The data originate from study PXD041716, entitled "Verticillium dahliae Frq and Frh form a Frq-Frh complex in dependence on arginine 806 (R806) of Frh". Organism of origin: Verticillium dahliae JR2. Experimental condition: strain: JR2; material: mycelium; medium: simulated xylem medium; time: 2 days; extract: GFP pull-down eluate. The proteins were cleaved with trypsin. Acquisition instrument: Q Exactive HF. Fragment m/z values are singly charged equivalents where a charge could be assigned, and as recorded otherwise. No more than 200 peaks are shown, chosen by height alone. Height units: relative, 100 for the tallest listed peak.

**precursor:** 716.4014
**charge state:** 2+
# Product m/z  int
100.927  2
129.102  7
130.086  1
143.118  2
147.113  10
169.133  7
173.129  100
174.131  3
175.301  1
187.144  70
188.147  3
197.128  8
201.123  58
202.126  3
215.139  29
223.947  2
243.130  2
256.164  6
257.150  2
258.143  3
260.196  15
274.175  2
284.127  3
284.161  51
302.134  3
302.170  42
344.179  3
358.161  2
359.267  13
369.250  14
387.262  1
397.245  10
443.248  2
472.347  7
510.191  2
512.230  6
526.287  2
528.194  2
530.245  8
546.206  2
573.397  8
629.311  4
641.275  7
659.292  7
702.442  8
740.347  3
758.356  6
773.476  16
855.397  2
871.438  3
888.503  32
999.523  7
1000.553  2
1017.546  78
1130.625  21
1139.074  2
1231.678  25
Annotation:
a2: 173.129
y9: 1017.546
int. LT-CO: 187.144
b2: 201.123
b3-H2O: 284.161
b3: 302.170
y8: 888.503
int. LT: 215.139
y11: 1231.678
y10: 1130.625
y7: 773.476
y2: 260.196
y3: 359.267
y1: 147.113
b4-H2O: 397.245
y5: 573.397
y6: 702.442
int. LT-H2O: 197.128
y1-H2O: 129.102
y4: 472.347
b2 iso1: 202.126
int. LT-CO iso1: 188.147
int. AET: 302.134
a2 iso1: 174.131
int. TIE: 344.179
int. IED: 358.161
b5-H2O: 526.287
a3: 274.175
int. ETLV: 443.248
y1-NH3: 130.086
Best candidate: SLTIEDAETLVLK (very high, 99%)
PTMs: none | Elemental formula: C63H110N14O23 | Precursor mass error: +1.0 ppm | Share of listed intensity explained: 86% | Bond coverage: 11 of 12 | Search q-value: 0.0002 | From protein: Proteasome subunit alpha type (BJF96_g149, A0A444S5Q9) | Location: 189-201